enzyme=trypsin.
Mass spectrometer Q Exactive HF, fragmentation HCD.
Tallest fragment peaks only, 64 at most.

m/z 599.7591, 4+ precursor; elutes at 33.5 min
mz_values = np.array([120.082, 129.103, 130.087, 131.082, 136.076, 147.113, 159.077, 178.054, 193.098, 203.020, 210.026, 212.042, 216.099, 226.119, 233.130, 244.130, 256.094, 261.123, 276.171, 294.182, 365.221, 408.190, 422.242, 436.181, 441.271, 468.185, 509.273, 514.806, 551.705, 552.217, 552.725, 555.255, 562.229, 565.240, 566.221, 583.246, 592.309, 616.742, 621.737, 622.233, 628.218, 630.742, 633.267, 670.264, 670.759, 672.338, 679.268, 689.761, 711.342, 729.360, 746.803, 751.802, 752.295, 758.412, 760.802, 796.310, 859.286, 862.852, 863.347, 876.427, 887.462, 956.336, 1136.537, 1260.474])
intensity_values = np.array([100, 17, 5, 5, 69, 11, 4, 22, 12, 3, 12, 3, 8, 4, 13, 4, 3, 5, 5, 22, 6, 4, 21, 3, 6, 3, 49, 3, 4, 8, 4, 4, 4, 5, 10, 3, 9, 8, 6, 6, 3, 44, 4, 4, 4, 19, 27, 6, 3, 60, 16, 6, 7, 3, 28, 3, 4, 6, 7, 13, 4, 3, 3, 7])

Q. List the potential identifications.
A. GTDKC(cam)AC(cam)SNHEPYFGYSGAFK 99%

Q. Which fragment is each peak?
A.
immonium F	120.082
y1-H2O	129.103
y1-NH3	130.087
a2	131.082
immonium Y	136.076
y1	147.113
b2	159.077
internal SGA	216.099
internal PY-CO	233.130
internal DK	244.130
b3-H2O	256.094
internal PY	261.123
y2-H2O	276.171
y2	294.182
y3	365.221
y4	422.242
internal SNHE	468.185
y5	509.273
b5	562.229
b10++	566.221
b11-H2O++	621.737
b11-NH3++	622.233
b11++	630.742
b6	633.267
b12-H2O++	670.264
b12-NH3++	670.759
y6	672.338
b12++	679.268
y7-H2O	711.342
y7	729.360
b13-H2O++	751.802
b13-NH3++	752.295
b13++	760.802
b15++	862.852
b15++ M+1	863.347
y8	876.427
y10	1136.537
b11	1260.474

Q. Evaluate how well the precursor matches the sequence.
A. Calculated m/z: 599.7572; error: +3.1 ppm.

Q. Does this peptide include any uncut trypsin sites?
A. 1 altogether: after K4.

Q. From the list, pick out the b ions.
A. b2, b5, b6, b10, b11, b12, b13 and b15.

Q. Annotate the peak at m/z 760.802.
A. m/z 760.802: b13++, the first 13 residues (GTDKCACSNHEPY), charge 2+.